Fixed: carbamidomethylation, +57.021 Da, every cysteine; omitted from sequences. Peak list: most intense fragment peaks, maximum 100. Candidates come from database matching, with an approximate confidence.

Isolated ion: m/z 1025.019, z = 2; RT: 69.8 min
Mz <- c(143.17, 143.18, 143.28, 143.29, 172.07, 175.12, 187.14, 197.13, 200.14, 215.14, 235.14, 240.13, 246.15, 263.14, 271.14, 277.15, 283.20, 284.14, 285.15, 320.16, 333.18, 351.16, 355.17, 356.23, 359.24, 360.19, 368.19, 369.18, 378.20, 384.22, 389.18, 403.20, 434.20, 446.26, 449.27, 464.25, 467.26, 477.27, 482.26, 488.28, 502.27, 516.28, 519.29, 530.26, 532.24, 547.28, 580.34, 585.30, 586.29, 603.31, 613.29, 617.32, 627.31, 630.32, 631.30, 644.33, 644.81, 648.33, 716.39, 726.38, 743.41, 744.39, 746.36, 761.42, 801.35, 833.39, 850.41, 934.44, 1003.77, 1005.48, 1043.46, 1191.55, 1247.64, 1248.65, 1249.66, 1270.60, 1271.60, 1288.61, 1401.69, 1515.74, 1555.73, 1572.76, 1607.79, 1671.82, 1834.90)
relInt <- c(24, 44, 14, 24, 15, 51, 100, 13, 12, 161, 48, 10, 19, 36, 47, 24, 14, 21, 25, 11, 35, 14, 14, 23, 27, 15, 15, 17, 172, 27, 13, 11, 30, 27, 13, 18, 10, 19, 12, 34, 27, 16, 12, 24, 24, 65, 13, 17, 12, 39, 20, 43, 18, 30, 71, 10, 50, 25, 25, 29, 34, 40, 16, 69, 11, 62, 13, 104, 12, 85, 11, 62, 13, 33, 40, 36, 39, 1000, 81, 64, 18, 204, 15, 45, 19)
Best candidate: TLYVGNLPWATSEEELAR [almost certain, 99%]
Formula: C92H141N23O30; Bonds covered: 16 of 17; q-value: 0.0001; Measured neutral mass: 2048.023 Da
Peak identities: 1288.61 -> y_11, 1572.76 -> y_14, 378.20 -> b_3, 215.14 -> b_2, 934.44 -> y_8, 187.14 -> a_2, 1005.48 -> y_9, 1401.69 -> y_12, 631.30 -> b_6-NH3, 761.42 -> b_7, 1515.74 -> y_13, 833.39 -> y_7, 1191.55 -> y_10, 175.12 -> y_1, 644.81 -> y_11(2+), 235.14 -> int. YV-CO, 271.14 -> int. VGN, 1671.82 -> y_15, 617.32 -> y_5, 744.39 -> b_7-NH3, 1271.60 -> y_11-H2O+i, 1270.60 -> y_11-H2O, 263.14 -> int. YV, 743.41 -> b_7-H2O, 488.28 -> y_4, 630.32 -> b_6-H2O, 434.20 -> int. YVGN, 359.24 -> y_3, 384.22 -> int. VGNL, 648.33 -> b_6, 285.15 -> int. GNL, 277.15 -> int. LY, 284.14 -> int. PW, 246.15 -> y_2, 477.27 -> b_4, 1555.73 -> y_14-NH3, 746.36 -> y_6, 516.28 -> b_5-H2O, 172.07 -> int. GN, 360.19 -> b_3-H2O, 355.17 -> int. PWA, 449.27 -> a_4, 197.13 -> b_2-H2O, 320.16 -> int. YVG

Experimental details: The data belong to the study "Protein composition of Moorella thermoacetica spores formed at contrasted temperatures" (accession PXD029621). In terms of species, the sample is from Moorella thermoacetica ATCC 39073. Sample details: strain: ATCC 39073; material: spores; treatment: sporulation at 55 °C; medium: meat liver agar; extract: total spore protein extract. Digestion: trypsin. The instrument was Exactive Plus, and the fragmentation method was HCD.